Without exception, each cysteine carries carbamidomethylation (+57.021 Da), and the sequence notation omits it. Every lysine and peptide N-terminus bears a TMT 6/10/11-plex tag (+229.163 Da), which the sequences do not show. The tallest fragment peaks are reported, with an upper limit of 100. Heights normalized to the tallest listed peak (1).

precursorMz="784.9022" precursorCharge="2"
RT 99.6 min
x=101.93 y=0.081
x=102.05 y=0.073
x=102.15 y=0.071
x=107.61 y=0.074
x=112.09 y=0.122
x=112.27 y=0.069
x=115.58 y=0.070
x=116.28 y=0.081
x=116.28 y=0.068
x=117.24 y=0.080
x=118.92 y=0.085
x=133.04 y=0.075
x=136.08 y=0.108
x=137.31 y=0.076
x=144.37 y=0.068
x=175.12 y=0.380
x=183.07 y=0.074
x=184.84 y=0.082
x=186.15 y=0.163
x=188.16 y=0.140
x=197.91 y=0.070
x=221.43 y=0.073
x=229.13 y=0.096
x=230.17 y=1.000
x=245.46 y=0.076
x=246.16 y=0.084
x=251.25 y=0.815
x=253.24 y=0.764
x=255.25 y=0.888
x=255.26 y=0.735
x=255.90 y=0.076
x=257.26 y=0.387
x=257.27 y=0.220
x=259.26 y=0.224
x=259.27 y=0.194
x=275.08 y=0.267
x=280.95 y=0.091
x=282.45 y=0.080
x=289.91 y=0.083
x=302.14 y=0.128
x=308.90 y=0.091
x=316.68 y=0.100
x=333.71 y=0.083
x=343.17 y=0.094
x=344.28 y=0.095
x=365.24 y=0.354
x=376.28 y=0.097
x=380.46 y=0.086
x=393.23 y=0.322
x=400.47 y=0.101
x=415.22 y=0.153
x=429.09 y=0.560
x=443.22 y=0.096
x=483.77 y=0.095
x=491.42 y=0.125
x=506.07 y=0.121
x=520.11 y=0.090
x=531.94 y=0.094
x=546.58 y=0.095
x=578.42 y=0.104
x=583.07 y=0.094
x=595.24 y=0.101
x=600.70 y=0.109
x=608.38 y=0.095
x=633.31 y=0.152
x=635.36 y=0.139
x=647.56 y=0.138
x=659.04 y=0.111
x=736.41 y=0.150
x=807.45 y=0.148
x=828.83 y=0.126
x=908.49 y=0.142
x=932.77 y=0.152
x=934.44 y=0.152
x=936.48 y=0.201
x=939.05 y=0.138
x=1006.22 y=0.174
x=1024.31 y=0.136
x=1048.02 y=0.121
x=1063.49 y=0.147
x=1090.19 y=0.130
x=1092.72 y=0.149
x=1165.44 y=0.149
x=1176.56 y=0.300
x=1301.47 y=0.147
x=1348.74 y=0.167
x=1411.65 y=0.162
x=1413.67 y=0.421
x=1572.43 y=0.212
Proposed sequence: YIETAELCGGAR, 99%
Chemical formula: C64[13C]4H110N17[15N]O22S | Calculated mass: 1567.7867 Da | Error: +2.0 ppm | Backbone bonds with an ion: 8 of 11 | Precursor neutral mass: 1567.790 Da | Residues the ladder does not order: L7-G10
Fragment assignments:
cleaved tag	230.17
y1	175.12
a1	365.24
b1	393.23
y11	1176.56
b6	936.48
y9	934.44
y6	633.31
b4	736.41
b5	807.45
y10	1063.49
a6	908.49
b3	635.36
immonium R-NH3	112.09
immonium Y	136.08
y2-NH3	229.13
y4-NH3	343.17
y2	246.16
immonium C(cam)	133.04
immonium E	102.05

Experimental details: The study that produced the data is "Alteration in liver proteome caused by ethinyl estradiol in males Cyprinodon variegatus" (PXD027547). Species sampled: Cyprinodon variegatus. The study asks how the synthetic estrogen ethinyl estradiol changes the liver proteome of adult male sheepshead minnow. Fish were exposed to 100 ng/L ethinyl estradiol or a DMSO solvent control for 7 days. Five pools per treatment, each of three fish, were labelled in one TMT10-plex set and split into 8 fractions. Conditions of this sample: run type: fraction series; material: liver; sex: male; TMT mix: 5 ethinyl estradiol 100 ng/L pools and 5 solvent control (DMSO) pools; time: 7 days exposure. Proteins were cut into peptides with trypsin. Instrument: LTQ Orbitrap Elite.